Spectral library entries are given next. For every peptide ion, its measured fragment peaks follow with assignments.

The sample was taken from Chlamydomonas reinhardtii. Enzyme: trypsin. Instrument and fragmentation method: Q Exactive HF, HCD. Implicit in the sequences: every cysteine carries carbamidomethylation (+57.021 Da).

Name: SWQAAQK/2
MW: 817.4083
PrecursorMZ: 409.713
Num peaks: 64
101.071 361 immonium Q
110.072 91
115.051 398
115.087 53
129.066 82
129.102 500 y1-H2O
130.065 112
130.086 123 y1-NH3
131.082 75
132.081 510
133.061 37
136.076 220
141.066 38
143.081 53
147.113 262 y1
159.076 60
159.092 183 immonium W
159.113 35
165.055 63
170.060 163
171.113 67
175.119 105
182.079 70
183.092 60
187.087 573
197.129 109
200.103 212
225.098 62
226.119 40
229.096 37
232.141 101
239.150 48
240.134 125
246.124 999 a2
249.160 116
253.129 40
254.113 73
257.161 165 y2-H2O
258.145 232 y2-NH3
271.140 165 int. QAA
274.119 334 b2
275.171 144 y2
296.135 57
311.207 55
329.189 38
337.223 36
346.209 212 y3
349.169 53
357.682 96 y6-NH3++
381.188 81
382.281 508
399.198 64 int. QAAQ
417.246 261 y4
461.268 39
510.267 43
511.249 37
527.294 183
528.279 390 y5-NH3
545.305 292 y5
562.318 52
619.326 64
620.321 43
690.342 40
720.373 62
Probability: 0.99

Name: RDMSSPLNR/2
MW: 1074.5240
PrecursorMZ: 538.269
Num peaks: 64
110.072 278
112.087 151 immonium R-NH3
113.071 44
115.087 92
116.071 52
120.081 160
129.102 160
130.086 93
136.076 44
147.113 137
149.045 118
156.077 67
157.109 44 y1-H2O
158.092 154 y1-NH3
167.056 391
168.055 113
169.052 133
175.119 267 y1
178.053 46
209.140 46
210.025 458
219.149 232
223.063 102
239.095 105
241.092 60
247.144 86
272.134 57 b2
281.051 60
283.049 61
287.151 139
289.162 744 y2
299.062 783
301.059 999
328.702 58
344.976 51
346.974 130
357.251 47
359.029 58
361.026 182
375.250 55
403.245 182
406.686 52
415.037 53
416.038 80
417.035 416
461.210 277
515.332 59
529.265 63 precursor-H2O++
529.761 57 precursor-NH3++
603.322 46
615.325 215
656.391 53
658.389 146
673.290 389
731.348 52
787.373 316 b7
812.358 44
832.395 51
851.441 56
901.416 50 b8
919.432 53 y8
938.471 50
948.477 46
959.433 51
Probability: 0.95

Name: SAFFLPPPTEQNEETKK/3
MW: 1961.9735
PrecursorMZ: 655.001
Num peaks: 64
101.071 35 immonium Q
104.053 46
110.072 34
120.081 999 immonium F
126.055 145
129.102 241 y1-H2O
130.087 50 y1-NH3
131.082 155 a2
133.043 30
147.101 66
147.113 106 y1
159.077 135 b2
159.092 79
167.118 47 int. PP-CO
169.097 31
175.119 45
183.065 29
183.150 76 int. LP-CO
195.113 76 int. PP
211.143 61 int. LP
215.139 29
227.139 32
230.150 49 int. TK
233.096 63
233.165 53 int. FL-CO
234.124 91
243.134 42
244.165 83
261.091 119
261.124 128
261.159 43 int. FL
262.151 54
267.149 276 int. FF-CO
275.208 35 y2
288.134 29 b3-H2O
295.144 168 int. FF
306.145 298 b3
374.171 27
376.256 33 y3
425.217 52 a4
453.209 68 b4
491.219 28
602.296 147 y10++
622.263 42
641.815 51 y11-H2O++
650.823 507 y11++
690.343 62 y12-H2O++
693.296 60
698.314 34
699.349 543 y12++
718.381 42
755.888 44 y13++
806.382 70
866.404 52
868.402 28
935.422 40
1026.430 27
1048.494 43
1123.502 28
1124.486 28
1203.587 166 y10
1300.647 141 y11
1302.622 28
1397.672 34
Probability: 0.99

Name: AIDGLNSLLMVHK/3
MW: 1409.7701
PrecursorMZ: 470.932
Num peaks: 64
110.072 173 immonium H
120.081 65
129.102 75 y1-H2O
130.065 41
130.086 81 y1-NH3
131.070 47
141.103 29
143.118 75 int. GL-CO
145.061 27 int. DG-CO
147.101 68
147.113 100 y1
156.077 42
156.102 25
157.134 999 a2
159.092 156
169.134 48
170.190 32
171.113 33 int. GL
173.056 63 int. DG
173.093 23
173.129 46 int. SL-CO
175.119 45
183.113 49 int. SL-H2O
185.129 146 b2
186.087 24
201.123 350 int. SL
202.082 27 int. NS
224.658 24
229.118 39 int. ID
237.134 55 int. VH
240.134 26
245.134 20 int. LM
254.150 23
258.145 47
266.161 133 y2-H2O
283.139 19
284.172 293 y2
286.139 99 int. IDG
289.187 21
297.156 21 int. LNS-H2O
315.167 23 int. LNS
322.187 20
355.159 26
358.171 37
368.174 30 int. MVH
370.747 23
383.242 77 y3
436.221 20
469.207 19
481.259 30 int. LMVH
487.212 21
514.281 105 y4
539.331 30
543.364 21
556.314 24 y10++
582.289 21
627.365 138 y5
723.447 36
740.452 76 y6
824.513 25
827.483 74 y7
828.474 36
924.492 36 y8-NH3
941.527 93 y8
Probability: 0.99